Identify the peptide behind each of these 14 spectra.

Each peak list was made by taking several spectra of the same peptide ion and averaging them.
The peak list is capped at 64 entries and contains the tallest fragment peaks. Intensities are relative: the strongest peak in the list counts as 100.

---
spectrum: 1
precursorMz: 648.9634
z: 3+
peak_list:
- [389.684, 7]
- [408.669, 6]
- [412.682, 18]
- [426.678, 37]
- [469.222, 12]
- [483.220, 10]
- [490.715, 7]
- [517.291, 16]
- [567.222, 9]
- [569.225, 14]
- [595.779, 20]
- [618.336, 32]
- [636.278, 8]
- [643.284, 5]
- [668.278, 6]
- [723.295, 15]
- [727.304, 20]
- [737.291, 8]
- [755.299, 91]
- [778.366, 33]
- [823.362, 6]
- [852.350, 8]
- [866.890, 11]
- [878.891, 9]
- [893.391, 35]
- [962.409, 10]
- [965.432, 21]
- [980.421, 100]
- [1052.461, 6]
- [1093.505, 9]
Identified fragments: 517.291: y5 | 618.336: y6 | 778.366: y7 | 389.684: y7 2+ | 893.391: y8 | 980.421: y9 | 490.715: y9 2+ | 1093.505: y10 | 595.779: y11 2+ | 878.891: y16 2+ | 569.225: b6 | 755.299: b7 | 852.350: b8 | 426.678: b8 2+ | 965.432: b9 | 483.220: b9 2+ | 1052.461: b10 | 962.409: y9-H2O | 737.291: b7-H2O | 727.304: a7 | 643.284: precursor-NH3 3+
Proposed peptide: STADHGWPISDC[+57.0215]TAEGLK
Match probability: 99%
PTMs: carbamidomethylation on C12
Formula: C82H125N23O30S
Explained intensity: 84%

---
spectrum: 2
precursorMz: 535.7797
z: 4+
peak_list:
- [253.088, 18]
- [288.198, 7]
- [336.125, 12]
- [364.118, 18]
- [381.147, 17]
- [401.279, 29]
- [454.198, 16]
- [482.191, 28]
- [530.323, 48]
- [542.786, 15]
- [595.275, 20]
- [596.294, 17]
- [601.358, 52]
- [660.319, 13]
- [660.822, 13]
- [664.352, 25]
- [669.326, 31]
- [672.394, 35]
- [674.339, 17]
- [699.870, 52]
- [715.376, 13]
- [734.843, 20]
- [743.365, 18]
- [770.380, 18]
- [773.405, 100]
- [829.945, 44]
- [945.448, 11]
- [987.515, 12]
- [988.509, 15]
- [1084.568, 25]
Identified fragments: 288.198: y2 | 401.279: y3 | 530.323: y4 | 601.358: y5 | 672.394: y6 | 987.515: y9 | 1084.568: y10 | 542.786: y10 2+ | 664.352: y12 2+ | 699.870: y13 2+ | 773.405: y14 2+ | 829.945: y15 2+ | 482.191: b4 | 595.275: b5 | 669.326: b12 2+ | 734.843: b13 2+ | 660.319: b12-H2O 2+ | 454.198: a4 | 253.088: internal-DH | 381.147: internal-QDH | 660.822: b12-H2O 2+ isotope | 988.509: y9 isotope
Proposed peptide: TQDHIFASRPPSMAAEIIR
Match probability: 99%
PTMs: none
Formula: C93H150N28O28S
Explained intensity: 84%

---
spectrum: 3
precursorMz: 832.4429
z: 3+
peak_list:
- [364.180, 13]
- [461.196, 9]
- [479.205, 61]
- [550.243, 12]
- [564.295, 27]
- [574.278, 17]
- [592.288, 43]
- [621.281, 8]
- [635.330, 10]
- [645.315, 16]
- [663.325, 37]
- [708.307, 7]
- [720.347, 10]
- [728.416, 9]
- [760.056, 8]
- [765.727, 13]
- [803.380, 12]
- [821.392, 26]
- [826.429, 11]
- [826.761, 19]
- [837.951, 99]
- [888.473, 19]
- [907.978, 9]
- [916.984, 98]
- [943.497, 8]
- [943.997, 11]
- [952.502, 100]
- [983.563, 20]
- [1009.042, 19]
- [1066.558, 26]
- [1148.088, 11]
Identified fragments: 728.416: y7 | 837.951: y17 2+ | 888.473: y18 2+ | 916.984: y19 2+ | 952.502: y20 2+ | 1009.042: y21 2+ | 1066.558: y22 2+ | 1148.088: y23 2+ | 765.727: y23 3+ | 364.180: b3 | 479.205: b4 | 592.288: b5 | 663.325: b6 | 720.347: b7 | 821.392: b8 | 907.978: y19-H2O 2+ | 943.497: y20-H2O 2+ | 943.997: y20-NH3 2+ | 461.196: b4-H2O | 574.278: b5-H2O | 645.315: b6-H2O | 803.380: b8-H2O | 564.295: a5 | 635.330: a6 | 826.429: precursor-H2O 3+ | 826.761: precursor-NH3 3+
Proposed peptide: SLYDIAGTPGVAADVSHINSPALVK
Match probability: 90%
PTMs: none
Formula: C111H179N29O36
Explained intensity: 93%

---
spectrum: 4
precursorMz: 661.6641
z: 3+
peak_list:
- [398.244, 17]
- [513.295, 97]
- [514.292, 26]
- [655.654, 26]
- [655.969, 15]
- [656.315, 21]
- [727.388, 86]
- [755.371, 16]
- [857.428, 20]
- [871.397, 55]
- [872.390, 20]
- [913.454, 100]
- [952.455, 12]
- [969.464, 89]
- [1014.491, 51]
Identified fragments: 513.295: y5 | 727.388: y7 | 913.454: y9 | 1014.491: y10 | 398.244: b3 | 755.371: b7 | 969.464: b9 | 655.654: precursor-H2O 3+ | 655.969: precursor-NH3 3+ | 514.292: y5 isotope
Proposed peptide: RLQGQDGDVTGEDVPATPK
Match probability: 90%
PTMs: none
Formula: C82H135N25O32
Explained intensity: 80%

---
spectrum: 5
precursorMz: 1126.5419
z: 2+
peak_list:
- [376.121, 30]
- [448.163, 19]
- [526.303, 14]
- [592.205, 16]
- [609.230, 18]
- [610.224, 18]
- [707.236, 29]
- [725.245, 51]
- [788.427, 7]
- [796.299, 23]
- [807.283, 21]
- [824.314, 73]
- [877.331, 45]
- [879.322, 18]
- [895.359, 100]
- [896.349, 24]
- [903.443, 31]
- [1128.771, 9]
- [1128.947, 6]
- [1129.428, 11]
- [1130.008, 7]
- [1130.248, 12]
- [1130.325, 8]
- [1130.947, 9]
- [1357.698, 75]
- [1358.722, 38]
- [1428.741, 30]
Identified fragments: 526.303: y4 | 788.427: y6 | 1357.698: y13 | 1428.741: y14 | 903.443: y17 2+ | 376.121: b3 | 610.224: b5 | 725.245: b6 | 824.314: b7 | 895.359: b8 | 592.205: b5-H2O | 707.236: b6-H2O | 807.283: b7-NH3 | 877.331: b8-H2O | 896.349: b8 isotope | 1358.722: y13 isotope
Proposed peptide: SQC[+57.0215]AYDVAPGGSLASVYHLTR
Match probability: 90%
PTMs: carbamidomethylation on C3
Formula: C97H150N28O32S
Explained intensity: 81%

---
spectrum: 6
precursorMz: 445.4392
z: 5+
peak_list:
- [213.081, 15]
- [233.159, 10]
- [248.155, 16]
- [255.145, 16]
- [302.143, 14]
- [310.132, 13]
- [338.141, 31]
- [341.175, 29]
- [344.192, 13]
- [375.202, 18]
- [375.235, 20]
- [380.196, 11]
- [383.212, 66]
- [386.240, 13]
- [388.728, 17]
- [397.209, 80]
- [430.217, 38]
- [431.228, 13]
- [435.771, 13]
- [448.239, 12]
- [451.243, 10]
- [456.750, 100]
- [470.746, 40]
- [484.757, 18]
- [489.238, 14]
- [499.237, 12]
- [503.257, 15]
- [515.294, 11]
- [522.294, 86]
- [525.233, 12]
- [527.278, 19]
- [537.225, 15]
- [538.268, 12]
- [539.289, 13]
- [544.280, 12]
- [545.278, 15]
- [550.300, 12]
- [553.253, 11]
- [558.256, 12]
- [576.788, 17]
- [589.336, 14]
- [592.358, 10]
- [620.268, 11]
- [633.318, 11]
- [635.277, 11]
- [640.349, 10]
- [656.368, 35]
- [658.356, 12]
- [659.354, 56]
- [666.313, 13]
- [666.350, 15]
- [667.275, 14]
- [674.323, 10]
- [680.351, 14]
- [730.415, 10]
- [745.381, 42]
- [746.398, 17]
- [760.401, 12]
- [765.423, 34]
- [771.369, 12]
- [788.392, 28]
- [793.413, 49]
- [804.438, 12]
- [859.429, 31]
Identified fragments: 375.235: y3 | 522.294: y4 | 659.354: y5 | 788.392: y6 | 859.429: y7 | 430.217: y7 2+ | 656.368: b5 | 793.413: b6 | 397.209: b6 2+ | 470.746: b7 2+ | 527.278: b8 2+ | 633.318: b10 2+ | 771.369: y6-NH3 | 576.788: y10-H2O 2+ | 674.323: b11-NH3 2+ | 386.240: a3 | 765.423: a6 | 338.141: internal-AEH
Proposed peptide: RKEELHFLPDVAEHFLSR
Match probability: 99%
PTMs: none
Formula: C101H155N29O28
Explained intensity: 44%

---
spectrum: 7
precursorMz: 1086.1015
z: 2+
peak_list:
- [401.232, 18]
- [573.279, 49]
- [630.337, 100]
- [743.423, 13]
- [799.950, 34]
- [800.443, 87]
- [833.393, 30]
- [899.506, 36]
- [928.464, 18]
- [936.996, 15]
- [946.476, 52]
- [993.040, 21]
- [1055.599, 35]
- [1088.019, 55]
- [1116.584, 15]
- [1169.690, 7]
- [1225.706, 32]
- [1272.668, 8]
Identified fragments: 630.337: y6 | 743.423: y7 | 800.443: y8 | 899.506: y9 | 1055.599: y11 | 1225.706: y13 | 799.950: y16 2+ | 993.040: y20 2+ | 401.232: b4 | 573.279: b6 | 833.393: b8 | 946.476: b9 | 1116.584: b11 | 1272.668: b13 | 928.464: b9-H2O
Proposed peptide: SVLTGDPYIGLGVVGLPSEVAK
Match probability: 90%
PTMs: none
Formula: C99H163N23O31
Explained intensity: 88%

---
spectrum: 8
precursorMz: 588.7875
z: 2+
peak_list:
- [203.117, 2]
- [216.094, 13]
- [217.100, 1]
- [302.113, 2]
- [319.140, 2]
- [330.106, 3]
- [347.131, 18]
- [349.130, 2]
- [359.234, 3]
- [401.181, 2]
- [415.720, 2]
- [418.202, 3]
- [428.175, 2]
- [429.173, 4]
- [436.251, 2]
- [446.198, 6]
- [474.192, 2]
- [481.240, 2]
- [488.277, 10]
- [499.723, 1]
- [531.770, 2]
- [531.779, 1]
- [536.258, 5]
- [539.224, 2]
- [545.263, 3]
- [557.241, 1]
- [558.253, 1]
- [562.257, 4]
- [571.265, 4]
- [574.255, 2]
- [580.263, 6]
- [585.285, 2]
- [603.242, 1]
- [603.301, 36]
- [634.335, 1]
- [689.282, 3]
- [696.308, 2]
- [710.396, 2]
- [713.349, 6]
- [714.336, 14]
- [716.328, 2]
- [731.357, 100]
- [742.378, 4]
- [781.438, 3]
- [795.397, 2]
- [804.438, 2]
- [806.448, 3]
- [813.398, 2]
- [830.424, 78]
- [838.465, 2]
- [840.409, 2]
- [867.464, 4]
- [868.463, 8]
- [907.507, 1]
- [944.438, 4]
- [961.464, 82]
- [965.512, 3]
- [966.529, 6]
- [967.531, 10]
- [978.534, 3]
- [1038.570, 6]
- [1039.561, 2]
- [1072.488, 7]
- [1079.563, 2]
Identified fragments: 359.234: y3 | 488.277: y4 | 603.301: y5 | 731.357: y6 | 830.424: y7 | 415.720: y7 2+ | 961.464: y8 | 481.240: y8 2+ | 545.263: y9 2+ | 216.094: b2 | 347.131: b3 | 446.198: b4 | 574.255: b5 | 689.282: b6 | 585.285: y5-H2O | 713.349: y6-H2O | 714.336: y6-NH3 | 813.398: y7-NH3 | 944.438: y8-NH3 | 1072.488: y9-NH3 | 536.258: y9-H2O 2+ | 330.106: b3-NH3 | 429.173: b4-NH3 | 557.241: b5-NH3 | 319.140: a3 | 418.202: a4 | 580.263: precursor-NH3 2+ | 474.192: internal-MVQD | 217.100: b2 isotope
Proposed peptide: SQMVQDELAR
Match probability: 99%
PTMs: none
Formula: C47H81N15O18S
Explained intensity: 81%

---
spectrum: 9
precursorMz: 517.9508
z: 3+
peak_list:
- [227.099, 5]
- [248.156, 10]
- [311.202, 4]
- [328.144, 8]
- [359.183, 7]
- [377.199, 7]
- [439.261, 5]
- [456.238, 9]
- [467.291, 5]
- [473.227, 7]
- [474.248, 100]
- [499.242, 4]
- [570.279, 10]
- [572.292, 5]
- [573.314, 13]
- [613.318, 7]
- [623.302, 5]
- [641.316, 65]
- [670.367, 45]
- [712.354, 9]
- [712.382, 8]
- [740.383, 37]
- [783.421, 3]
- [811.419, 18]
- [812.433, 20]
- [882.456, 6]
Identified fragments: 248.156: y2 | 377.199: y3 | 474.248: y4 | 573.314: y5 | 670.367: y6 | 812.433: y8 | 499.242: b5 | 570.279: b6 | 641.316: b7 | 740.383: b8 | 811.419: b9 | 882.456: b10 | 359.183: y3-H2O | 456.238: y4-H2O | 623.302: b7-H2O | 613.318: a7 | 712.382: a8 | 783.421: a9 | 227.099: internal-PE | 328.144: internal-PET
Proposed peptide: SDAKPAAVAAPVPETK
Match probability: 99%
PTMs: none
Formula: C68H114N18O23
Explained intensity: 92%

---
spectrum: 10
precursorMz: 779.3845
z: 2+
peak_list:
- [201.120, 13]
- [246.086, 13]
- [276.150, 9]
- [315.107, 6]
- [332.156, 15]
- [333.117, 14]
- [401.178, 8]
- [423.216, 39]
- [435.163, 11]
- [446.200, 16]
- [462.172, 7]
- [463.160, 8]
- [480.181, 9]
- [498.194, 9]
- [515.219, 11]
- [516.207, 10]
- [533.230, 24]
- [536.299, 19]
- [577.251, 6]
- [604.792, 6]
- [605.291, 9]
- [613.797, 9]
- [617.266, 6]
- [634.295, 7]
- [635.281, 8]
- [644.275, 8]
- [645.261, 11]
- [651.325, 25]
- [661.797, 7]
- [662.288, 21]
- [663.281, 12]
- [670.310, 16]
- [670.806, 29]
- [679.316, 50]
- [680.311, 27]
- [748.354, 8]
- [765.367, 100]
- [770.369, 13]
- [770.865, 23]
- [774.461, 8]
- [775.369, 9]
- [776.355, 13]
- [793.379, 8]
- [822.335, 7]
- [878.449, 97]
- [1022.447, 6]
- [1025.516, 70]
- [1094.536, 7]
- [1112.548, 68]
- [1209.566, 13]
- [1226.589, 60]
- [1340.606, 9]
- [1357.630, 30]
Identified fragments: 276.150: y2 | 423.216: y3 | 536.299: y4 | 651.325: y5 | 765.367: y6 | 878.449: y7 | 1025.516: y8 | 1112.548: y9 | 1226.589: y10 | 613.797: y10 2+ | 1357.630: y11 | 679.316: y11 2+ | 201.120: b2 | 332.156: b3 | 446.200: b4 | 533.230: b5 | 793.379: b7 | 1022.447: b9 | 634.295: y5-NH3 | 1094.536: y9-H2O | 1209.566: y10-NH3 | 604.792: y10-H2O 2+ | 1340.606: y11-NH3 | 670.310: y11-H2O 2+ | 670.806: y11-NH3 2+ | 515.219: b5-H2O | 516.207: b5-NH3 | 662.288: b6-H2O | 775.369: b7-H2O | 776.355: b7-NH3 | 770.369: precursor-H2O 2+ | 770.865: precursor-NH3 2+ | 246.086: internal-MN | 315.107: internal-MNS-H2O | 333.117: internal-MNS | 480.181: internal-MNSF | 605.291: y10-H2O 2+ isotope | 663.281: b6-H2O isotope
Proposed peptide: SIMNSFINDIFEK
Match probability: 99%
PTMs: none
Formula: C70H108N16O22S
Explained intensity: 87%

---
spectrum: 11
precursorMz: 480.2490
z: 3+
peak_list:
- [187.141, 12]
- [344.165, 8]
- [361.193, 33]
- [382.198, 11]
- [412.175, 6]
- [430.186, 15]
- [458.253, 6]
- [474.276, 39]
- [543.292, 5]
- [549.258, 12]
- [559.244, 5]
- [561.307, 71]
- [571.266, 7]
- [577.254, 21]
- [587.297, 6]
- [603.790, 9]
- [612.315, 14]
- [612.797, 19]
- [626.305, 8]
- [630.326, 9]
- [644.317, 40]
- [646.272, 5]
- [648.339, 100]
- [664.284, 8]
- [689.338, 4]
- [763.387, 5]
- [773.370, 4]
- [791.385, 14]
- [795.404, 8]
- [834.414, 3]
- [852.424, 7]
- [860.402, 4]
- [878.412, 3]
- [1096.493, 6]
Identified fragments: 361.193: y2 | 474.276: y3 | 561.307: y4 | 648.339: y5 | 795.404: y6 | 852.424: y7 | 1096.493: y9 | 612.797: y10 2+ | 458.253: b4 | 587.297: b5 | 644.317: b6 | 791.385: b7 | 878.412: b8 | 344.165: y2-NH3 | 543.292: y4-H2O | 630.326: y5-H2O | 834.414: y7-H2O | 603.790: y10-H2O 2+ | 626.305: b6-H2O | 773.370: b7-H2O | 860.402: b8-H2O | 187.141: a2 | 763.387: a7 | 430.186: internal-KDEG
Proposed peptide: TIKDEGFSSLWR
Match probability: 99%
PTMs: none
Formula: C65H99N17O20
Explained intensity: 83%

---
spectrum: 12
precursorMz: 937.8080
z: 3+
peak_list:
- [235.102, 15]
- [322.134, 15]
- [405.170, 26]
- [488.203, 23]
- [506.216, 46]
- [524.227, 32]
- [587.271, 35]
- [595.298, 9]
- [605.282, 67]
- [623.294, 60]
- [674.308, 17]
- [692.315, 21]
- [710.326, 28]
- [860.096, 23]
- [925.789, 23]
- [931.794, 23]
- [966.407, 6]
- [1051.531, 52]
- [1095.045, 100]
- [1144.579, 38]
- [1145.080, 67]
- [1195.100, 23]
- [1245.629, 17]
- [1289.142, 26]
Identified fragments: 1051.531: y18 2+ | 1095.045: y19 2+ | 1144.579: y20 2+ | 1195.100: y21 2+ | 1245.629: y22 2+ | 1289.142: y23 2+ | 235.102: b2 | 322.134: b3 | 524.227: b5 | 623.294: b6 | 710.326: b7 | 405.170: b4-H2O | 506.216: b5-H2O | 605.282: b6-H2O | 692.315: b7-H2O | 595.298: a6 | 931.794: precursor-H2O 3+ | 1145.080: y20 2+ isotope
Proposed peptide: SFSTTVSPWIVTLDALKPFMC[+57.0215]DAPK
Match probability: 90%
PTMs: carbamidomethylation on C21
Formula: C129H199N29O37S2
Explained intensity: 84%

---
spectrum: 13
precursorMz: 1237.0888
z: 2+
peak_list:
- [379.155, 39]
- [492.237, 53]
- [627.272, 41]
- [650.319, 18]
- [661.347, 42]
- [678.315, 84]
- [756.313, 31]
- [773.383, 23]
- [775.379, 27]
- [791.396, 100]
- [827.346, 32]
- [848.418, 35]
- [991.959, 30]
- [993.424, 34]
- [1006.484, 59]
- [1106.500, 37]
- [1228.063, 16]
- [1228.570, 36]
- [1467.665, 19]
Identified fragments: 627.272: y5 | 756.313: y6 | 827.346: y7 | 1467.665: y13 | 379.155: b3 | 492.237: b4 | 678.315: b5 | 791.396: b6 | 848.418: b7 | 1006.484: b9 | 773.383: b6-H2O | 650.319: a5 | 1228.063: precursor-H2O 2+ | 1228.570: precursor-H2O 2+ isotope
Proposed peptide: SYQIWLGGTPNQSTLAESFMDK
Match probability: 90%
PTMs: none
Formula: C110H165N27O36S
Explained intensity: 77%

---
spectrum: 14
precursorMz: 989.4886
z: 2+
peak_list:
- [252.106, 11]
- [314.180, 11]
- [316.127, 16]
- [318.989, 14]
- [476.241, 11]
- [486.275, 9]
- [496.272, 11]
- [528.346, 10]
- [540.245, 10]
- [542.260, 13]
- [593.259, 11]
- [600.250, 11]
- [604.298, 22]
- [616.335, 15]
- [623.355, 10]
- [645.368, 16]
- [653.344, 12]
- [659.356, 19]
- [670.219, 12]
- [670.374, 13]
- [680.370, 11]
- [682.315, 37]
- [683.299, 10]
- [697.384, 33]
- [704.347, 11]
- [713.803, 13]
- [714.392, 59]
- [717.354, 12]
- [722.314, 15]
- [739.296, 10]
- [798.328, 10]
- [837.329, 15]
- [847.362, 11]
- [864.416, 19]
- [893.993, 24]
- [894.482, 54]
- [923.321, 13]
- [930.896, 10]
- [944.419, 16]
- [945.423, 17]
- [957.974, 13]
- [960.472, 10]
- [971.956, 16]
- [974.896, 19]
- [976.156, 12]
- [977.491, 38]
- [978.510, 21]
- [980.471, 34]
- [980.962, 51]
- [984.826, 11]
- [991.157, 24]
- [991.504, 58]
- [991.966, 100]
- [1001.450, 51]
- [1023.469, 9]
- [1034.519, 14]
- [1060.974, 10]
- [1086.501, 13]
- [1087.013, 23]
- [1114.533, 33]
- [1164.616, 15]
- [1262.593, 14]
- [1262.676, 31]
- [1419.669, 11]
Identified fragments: 604.298: y6 | 944.419: y9 | 1001.450: y10 | 1114.533: y11 | 1419.669: y14 | 717.354: b7 | 864.416: b8 | 977.491: b9 | 1034.519: b10 | 542.260: b5-NH3 | 653.344: b7-CH4SO | 960.472: b9-NH3 | 980.471: precursor-H2O 2+ | 980.962: precursor-NH3 2+ | 945.423: y9 isotope | 978.510: b9 isotope
Proposed peptide: QLAVM[+15.9949]SAFLGPDQAATEGR
Match probability: 90%
PTMs: oxidation on M5
Formula: C84H136N24O29S
Explained intensity: 29%

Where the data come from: Biological source: Zea mays. Ion dissociation was performed by CID.